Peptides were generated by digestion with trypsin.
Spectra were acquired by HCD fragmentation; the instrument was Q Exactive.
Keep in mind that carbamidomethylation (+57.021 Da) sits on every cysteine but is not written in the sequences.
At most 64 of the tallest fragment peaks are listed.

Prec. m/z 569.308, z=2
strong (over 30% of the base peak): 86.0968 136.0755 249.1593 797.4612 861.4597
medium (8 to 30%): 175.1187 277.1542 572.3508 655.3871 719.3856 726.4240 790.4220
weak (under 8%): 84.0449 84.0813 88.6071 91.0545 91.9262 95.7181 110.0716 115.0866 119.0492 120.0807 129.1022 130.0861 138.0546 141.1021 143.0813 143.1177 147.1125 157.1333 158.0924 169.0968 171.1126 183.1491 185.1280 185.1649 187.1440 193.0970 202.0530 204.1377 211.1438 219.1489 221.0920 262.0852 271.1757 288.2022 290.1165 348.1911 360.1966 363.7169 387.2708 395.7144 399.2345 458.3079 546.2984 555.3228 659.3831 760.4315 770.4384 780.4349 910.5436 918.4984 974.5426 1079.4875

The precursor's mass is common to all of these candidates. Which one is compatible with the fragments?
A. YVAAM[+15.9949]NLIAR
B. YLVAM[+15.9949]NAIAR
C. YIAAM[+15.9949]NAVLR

Choice C (YIAAM[+15.9949]NAVLR).

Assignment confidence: 99%
Annotated peaks:
  175.1187 y1 +R
  288.2022 y2 +L
  387.2708 y3 +V
  458.3079 y4 +A
  572.3508 y5 +N
  719.3856 y6 +M[+15.9949]
  360.1966 y6(2+)
  790.4220 y7 +A
  395.7144 y7(2+)
  861.4597 y8 +A
  974.5426 y9 +I
  277.1542 b2 +YI
  348.1911 b3 +A
  158.0924 y1-NH3
  271.1757 y2-NH3
  555.3228 y5-NH3
  655.3871 y6-CH4SO
  726.4240 y7-CH4SO
  363.7169 y7-CH4SO(2+)
  797.4612 y8-CH4SO
  910.5436 y9-CH4SO
  249.1593 a2
  115.0866 AA-CO internal
  143.0813 AA internal
  143.1177 AV-CO internal
  157.1333 IA-CO internal
  171.1126 AV internal
  185.1280 IA internal
  262.0852 M[+15.9949]N internal
  290.1165 AAM[+15.9949] internal
  86.0968 imm(L/I)
  136.0755 imm(Y)